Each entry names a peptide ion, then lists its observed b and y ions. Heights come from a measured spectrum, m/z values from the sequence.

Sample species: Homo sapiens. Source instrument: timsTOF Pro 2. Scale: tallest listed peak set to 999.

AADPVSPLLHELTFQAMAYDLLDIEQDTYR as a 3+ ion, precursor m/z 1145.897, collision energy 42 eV
338.18 774 y2
554.26 324 y4
682.32 703 y5
811.36 570 y6
845.94 816 b16++
873.41 999 y14++
911.46 500 b17++
924.44 295 y7
946.98 739 b18++
1028.51 929 b19++
1039.47 77 y8
1086.03 422 b20++
1097.01 63 y18++
1153.55 317 y19++
1199.11 155 b22++
1256.62 387 b23++
1265.64 429 y10
1313.17 317 b24++
1380.66 563 y11
1491.73 63 y25++
1491.78 274 b14
1589.79 380 y27++

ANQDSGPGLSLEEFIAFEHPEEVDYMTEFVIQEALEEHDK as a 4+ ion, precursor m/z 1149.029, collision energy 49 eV
314.15 646 b3
429.17 814 b4
516.20 378 b5
528.24 957 y4
573.23 814 b6
606.30 730 y10++
655.83 714 y11++
657.28 604 y5
729.37 999 y12++
770.37 839 y6
840.38 638 b9
841.41 512 y7
927.42 470 b10
970.45 437 y8
991.46 655 y16++
1098.51 697 y9
1098.51 269 y18++
1211.59 428 y10
1306.59 579 b24++
1518.18 336 y25++

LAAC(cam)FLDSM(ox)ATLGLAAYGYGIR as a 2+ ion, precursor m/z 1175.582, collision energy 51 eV
416.20 802 b4
563.26 897 b5
565.31 999 y5
676.35 675 b6
728.37 341 y6
791.38 521 b7
799.41 265 y7
870.45 512 y8
878.41 111 b8
983.53 512 y9
1025.44 811 b9
1040.55 785 y10
1096.48 512 b10
1153.64 606 y11
1197.53 282 b11
1254.68 299 y12
1325.72 546 y13
1367.63 307 b13
1480.72 359 b14
1622.79 282 b16

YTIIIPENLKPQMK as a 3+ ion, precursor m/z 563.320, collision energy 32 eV
265.12 234 b2
278.15 158 y2
378.20 165 b3
406.21 120 y3
429.75 265 y7++
491.29 200 b4
494.27 291 y8++
503.26 565 y4
542.79 999 y9++
599.34 556 y10++
604.37 156 b5
631.36 318 y5
655.88 202 y11++
712.42 296 y12++
744.44 151 y6
762.94 191 y13++
858.49 136 y7
987.53 131 y8
1084.58 331 y9
1197.67 220 y10
1310.75 20 y11

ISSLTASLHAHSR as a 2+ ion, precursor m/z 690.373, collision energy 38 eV
399.21 999 y3
470.25 786 y4
607.31 839 y5
720.39 542 y6
807.42 648 y7
878.46 478 y8
979.51 393 y9
1092.59 606 y10

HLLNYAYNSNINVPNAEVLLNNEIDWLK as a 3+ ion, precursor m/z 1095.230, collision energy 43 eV
260.20 620 y2
446.28 318 y3
478.28 121 b4
538.76 587 b9++
561.30 368 y4
595.78 763 b10++
629.35 489 y10++
641.34 434 b5
674.39 445 y5
709.35 461 b12++
712.38 412 b6
758.88 642 b13++
803.43 406 y6
875.44 434 b7
884.47 999 y15++
899.95 478 b16++
917.47 115 y7
934.00 560 y16++
964.47 313 b17++
989.48 55 b8
991.02 516 y17++
1014.00 511 b18++
1031.52 456 y8
1047.57 417 y18++
1070.54 357 b19++
1076.52 434 b9
1104.59 335 y19++
1127.09 801 b20++
1144.60 230 y9
1184.11 461 b21++
1190.56 582 b10
1257.68 472 y10
1286.66 258 y22++
1303.64 642 b11
1305.65 230 b23++
1362.19 49 b24++
1417.69 379 b12
1419.71 280 b25++
1485.79 241 y12
1516.75 214 b13

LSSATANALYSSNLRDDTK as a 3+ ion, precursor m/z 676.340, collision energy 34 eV
248.16 621 y2
460.24 452 b5
478.21 628 y4
599.79 918 y10++
634.32 67 y5
645.32 398 b7
656.33 770 y11++
691.85 709 y12++
716.36 500 b8
747.40 344 y6
748.87 587 y13++
784.39 871 y14++
829.44 520 b9
834.91 871 y15++
870.43 635 y16++
890.43 493 b17++
913.95 891 y17++
940.95 641 b18++
948.47 351 y8
957.46 999 y18++
1035.51 351 y9
1198.57 479 y10
1311.65 520 y11
1382.69 419 y12

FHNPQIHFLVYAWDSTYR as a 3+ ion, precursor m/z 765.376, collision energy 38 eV
285.13 643 b2
399.18 999 b3
414.19 164 y6++
437.72 374 b7++
439.23 113 y3
449.71 109 y7++
511.25 815 b8++
526.26 415 y4
531.24 125 y8++
567.80 307 b9++
617.33 142 b10++
624.29 168 b5
641.29 148 y5
698.86 319 b11++
710.85 170 y11++
734.38 158 b12++
737.37 160 b6
779.38 420 y12++
827.37 83 y6
827.42 71 b13++
874.43 184 b7
898.41 421 y7
899.95 210 y14++
928.45 154 b15++
948.48 190 y15++
1005.50 176 y16++
1021.50 129 b8
1060.50 160 b17++
1061.47 417 y8
1074.03 113 y17++
1134.58 125 b9
1160.54 206 y9
1233.65 150 b10
1273.62 125 y10
1420.69 99 y11
1557.75 20 y12
1670.83 97 y13

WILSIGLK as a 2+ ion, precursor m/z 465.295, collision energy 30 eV
300.17 141 b2
317.22 341 y3
413.25 170 b3
430.30 130 y4
517.33 505 y5
630.42 999 y6
670.39 136 b6
743.50 187 y7
783.48 189 b7

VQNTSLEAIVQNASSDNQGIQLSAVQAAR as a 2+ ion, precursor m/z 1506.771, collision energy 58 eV
445.25 433 y4
544.32 294 y5
615.36 240 y6
702.39 999 y7
772.38 289 b7
843.42 240 b8
943.53 224 y9
956.50 337 b9
1056.62 374 y10
1113.64 406 y11
1183.63 331 b11
1297.67 160 b12

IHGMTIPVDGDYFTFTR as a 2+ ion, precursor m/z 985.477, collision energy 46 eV
308.17 221 b3
439.21 208 b4
540.26 313 b5
653.34 999 b6
750.40 142 b7
834.41 175 y6
849.47 181 b8
964.49 300 b9
1006.46 208 y8
1121.49 234 y9
1136.54 73 b11
1220.56 69 y10
1299.60 178 b12
1317.61 264 y11
1430.70 139 y12
1531.74 264 y13

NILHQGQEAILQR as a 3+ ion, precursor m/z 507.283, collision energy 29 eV
303.18 897 y2
416.26 713 y3
460.73 485 b8++
529.35 999 y4
590.32 480 y10++
600.38 495 y5
606.34 291 b5
646.86 475 y11++
663.36 378 b6
703.40 325 y12++
729.43 504 y6
791.42 344 b7
857.48 126 y7
914.51 514 y8
920.46 359 b8
991.50 504 b9
1042.56 276 y9
1104.58 388 b10

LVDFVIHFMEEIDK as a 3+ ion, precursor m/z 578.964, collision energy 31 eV
375.22 440 y3
504.27 529 y4
524.74 626 y8++
581.28 604 y9++
633.31 597 y5
704.35 671 y11++
761.87 999 y12++
764.35 343 y6
811.40 775 y13++
911.42 403 y7
1048.48 350 y8
1161.56 522 y9